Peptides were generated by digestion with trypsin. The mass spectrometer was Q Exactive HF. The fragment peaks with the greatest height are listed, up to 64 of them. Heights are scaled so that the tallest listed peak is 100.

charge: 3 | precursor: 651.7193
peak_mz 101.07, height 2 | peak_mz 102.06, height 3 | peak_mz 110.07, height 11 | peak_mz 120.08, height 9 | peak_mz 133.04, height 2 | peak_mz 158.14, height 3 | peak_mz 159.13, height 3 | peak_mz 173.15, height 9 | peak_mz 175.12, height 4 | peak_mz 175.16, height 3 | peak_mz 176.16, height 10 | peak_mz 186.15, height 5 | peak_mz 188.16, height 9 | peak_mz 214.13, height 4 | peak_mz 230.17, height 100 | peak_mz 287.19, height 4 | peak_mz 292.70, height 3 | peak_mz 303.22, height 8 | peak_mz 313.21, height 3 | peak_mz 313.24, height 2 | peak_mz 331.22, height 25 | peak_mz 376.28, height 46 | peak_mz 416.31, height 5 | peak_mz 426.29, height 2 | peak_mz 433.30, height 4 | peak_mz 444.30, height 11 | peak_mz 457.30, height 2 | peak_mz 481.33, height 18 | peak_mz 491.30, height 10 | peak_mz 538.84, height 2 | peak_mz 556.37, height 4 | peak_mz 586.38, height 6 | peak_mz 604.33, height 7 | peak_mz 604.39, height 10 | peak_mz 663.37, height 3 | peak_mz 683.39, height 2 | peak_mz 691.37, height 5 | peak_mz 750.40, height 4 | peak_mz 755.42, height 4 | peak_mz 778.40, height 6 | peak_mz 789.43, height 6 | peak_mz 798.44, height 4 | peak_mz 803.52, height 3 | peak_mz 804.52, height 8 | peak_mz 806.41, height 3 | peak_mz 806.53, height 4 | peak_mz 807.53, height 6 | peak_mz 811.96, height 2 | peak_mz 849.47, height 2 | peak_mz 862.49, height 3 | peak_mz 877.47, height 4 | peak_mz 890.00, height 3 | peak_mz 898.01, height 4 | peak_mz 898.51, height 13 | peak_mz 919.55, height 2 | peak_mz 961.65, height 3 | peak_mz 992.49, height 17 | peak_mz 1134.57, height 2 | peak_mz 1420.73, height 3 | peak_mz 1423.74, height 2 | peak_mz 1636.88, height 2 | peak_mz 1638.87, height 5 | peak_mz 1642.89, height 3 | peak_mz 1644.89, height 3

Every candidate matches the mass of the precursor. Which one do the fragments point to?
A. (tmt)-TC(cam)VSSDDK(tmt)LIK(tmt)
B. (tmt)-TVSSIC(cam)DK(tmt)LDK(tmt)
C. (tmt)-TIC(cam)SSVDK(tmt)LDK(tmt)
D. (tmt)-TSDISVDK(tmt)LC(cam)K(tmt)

The answer is C, (tmt)-TIC(cam)SSVDK(tmt)LDK(tmt).

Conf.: 99%
Ions assigned:
ion	m/z
C(cam) immonium	133.04
cleaved tag	230.17
a1	303.22
b1	331.22
y1	376.28
a2	416.31
b2-H2O	426.29
b2	444.30
y4++	481.33
y2	491.30
y5++	538.84
y3-H2O	586.38
b3	604.33
y3	604.39
a4	663.37
b4	691.37
a5	750.40
y9++	755.42
b5	778.40
b10++	789.43
y10++	811.96
a6	849.47
b6	877.47
y4	961.65
b7	992.49